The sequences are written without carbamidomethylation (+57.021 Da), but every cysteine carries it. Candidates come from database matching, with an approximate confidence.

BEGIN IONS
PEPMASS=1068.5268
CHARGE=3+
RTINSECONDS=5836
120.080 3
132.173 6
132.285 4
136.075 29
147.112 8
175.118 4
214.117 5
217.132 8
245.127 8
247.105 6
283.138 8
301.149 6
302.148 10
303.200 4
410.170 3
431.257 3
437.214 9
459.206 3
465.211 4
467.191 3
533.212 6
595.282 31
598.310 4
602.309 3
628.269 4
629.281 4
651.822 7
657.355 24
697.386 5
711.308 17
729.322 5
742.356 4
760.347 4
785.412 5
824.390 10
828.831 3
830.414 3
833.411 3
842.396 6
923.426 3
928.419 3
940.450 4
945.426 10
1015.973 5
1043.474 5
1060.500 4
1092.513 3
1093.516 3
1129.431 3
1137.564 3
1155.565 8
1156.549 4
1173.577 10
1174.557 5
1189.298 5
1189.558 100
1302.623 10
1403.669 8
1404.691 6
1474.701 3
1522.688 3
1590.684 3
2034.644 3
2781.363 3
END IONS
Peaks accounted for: 147.112 [y1+], 303.200 [y3+], 431.257 [y4+], 657.355 [y6+], 785.412 [y7+], 945.426 [y8+], 1092.513 [y9+], 1189.558 [y10+], 595.282 [y10++], 1302.623 [y11+], 651.822 [y11++], 1403.669 [y12+], 1015.973 [y17++], 214.117 [b2+], 301.149 [b3+], 602.309 [b6+], 830.414 [b8+], 1060.500 [b10+], 1173.577 [b11+], 928.419 [y8-NH3+], 283.138 [b3-H2O+], 697.386 [b7-H2O+], 1043.474 [b10-NH3+], 1155.565 [b11-H2O+], 1156.549 [b11-NH3+], 217.132 [internal PF-CO], 245.127 [internal PF], 302.148 [internal PFG], 459.206 [internal IDTE], 465.211 [internal PFGY], 533.212 [internal PFCQ], 628.269 [internal PFGYY], 729.322 [internal PFGYYT], 120.080 [F immonium], 136.075 [Y immonium], 1093.516 [y9+ iso1]
Top hit: VNSLTSIDTELPFGYYTLPFCQPEQGVK (secure, 99%)
Chemical formula: C146H219N33O46S; Precursor error: +1.7 ppm; Share of listed intensity explained: 73%; Bonds covered: 16 of 27; Residues whose order the peaks leave open: V1-N2, L4-S6, I7-D8, T9-E10, P12-Y16, P23-E24, G26-V27

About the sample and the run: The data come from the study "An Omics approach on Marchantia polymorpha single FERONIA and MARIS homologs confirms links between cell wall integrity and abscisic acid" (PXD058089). Source organism: Marchantia polymorpha. The sample: run type: fraction series; material: thallus with rhizoids; pooled conditions: Tak-1, Tak-2, Mpfer-1, Mpmri-1; extract: strong cation exchange fractionation; fraction: SCX fraction 6. Proteins were subjected to digestion with trypsin. Mass spectrometer: Q Exactive Plus. Fragmentation method: HCD.